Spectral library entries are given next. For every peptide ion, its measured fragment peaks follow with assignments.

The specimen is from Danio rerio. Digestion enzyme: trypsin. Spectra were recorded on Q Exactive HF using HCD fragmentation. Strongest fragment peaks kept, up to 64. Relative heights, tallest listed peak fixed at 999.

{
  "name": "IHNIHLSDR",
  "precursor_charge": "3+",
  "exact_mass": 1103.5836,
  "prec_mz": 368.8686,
  "peaks": [[147.112, 130], [149.045, 403], [167.055, 284], [175.119, 313, "y1"], [191.118, 312], [217.190, 999], [217.216, 260], [219.112, 226], [234.125, 164], [237.632, 145], [246.181, 224], [251.149, 223, "b2"], [252.110, 145], [257.247, 346], [281.054, 171], [299.061, 616], [303.970, 148], [304.003, 261], [308.172, 136, "b5(2+)"], [314.164, 195, "y5(2+)"], [320.424, 119], [327.077, 659], [331.173, 769, "y8(3+)"], [365.192, 182, "b3"], [377.178, 407, "y3"], [411.612, 114], [417.229, 142], [490.262, 400, "y4"], [496.256, 342, "y8(2+)"], [519.277, 421], [590.316, 337], [627.322, 256, "y5"], [629.383, 137]]
}
Confidence in the match: 99%